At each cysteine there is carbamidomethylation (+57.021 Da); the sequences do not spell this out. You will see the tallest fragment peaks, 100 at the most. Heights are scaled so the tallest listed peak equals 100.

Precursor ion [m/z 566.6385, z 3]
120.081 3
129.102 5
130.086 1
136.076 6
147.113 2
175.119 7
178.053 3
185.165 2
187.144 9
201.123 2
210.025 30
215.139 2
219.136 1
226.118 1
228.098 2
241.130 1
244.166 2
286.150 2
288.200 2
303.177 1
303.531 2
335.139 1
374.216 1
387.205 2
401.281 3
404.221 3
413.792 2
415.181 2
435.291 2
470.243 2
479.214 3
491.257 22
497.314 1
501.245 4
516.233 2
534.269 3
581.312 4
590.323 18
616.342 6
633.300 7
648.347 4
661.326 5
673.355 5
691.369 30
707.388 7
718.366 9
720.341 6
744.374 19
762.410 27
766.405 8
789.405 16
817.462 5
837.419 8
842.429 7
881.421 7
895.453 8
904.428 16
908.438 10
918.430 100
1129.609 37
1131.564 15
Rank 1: VKNGYAFGVATVSTQR (prob. 99%)
Modified residues: none | Formula: C75H120N22O23 | Cleavages seen: 8 of 15 | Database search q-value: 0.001 | Neutral mass: 1696.894 Da | Residues whose order the peaks leave open: V1-G8
Marked peaks: y1 at 175.119; y2 at 303.177; y3 at 404.221; y4 at 491.257; y5 at 590.323; y6 at 691.369; y7 at 762.410; b8 at 837.419; y2-NH3 at 286.150; y3-NH3 at 387.205; y6-H2O at 673.355; imm(F) at 120.081; imm(Y) at 136.076

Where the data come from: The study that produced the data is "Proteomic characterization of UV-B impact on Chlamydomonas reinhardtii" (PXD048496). Taxonomy: Chlamydomonas reinhardtii. The sample: material: cells, membrane-enriched pellet; treatment: control (UV-B blocked); time: 16 h; medium: High Salt Medium. The protein sample was treated with trypsin for digestion. Analysis was carried out on Q Exactive HF.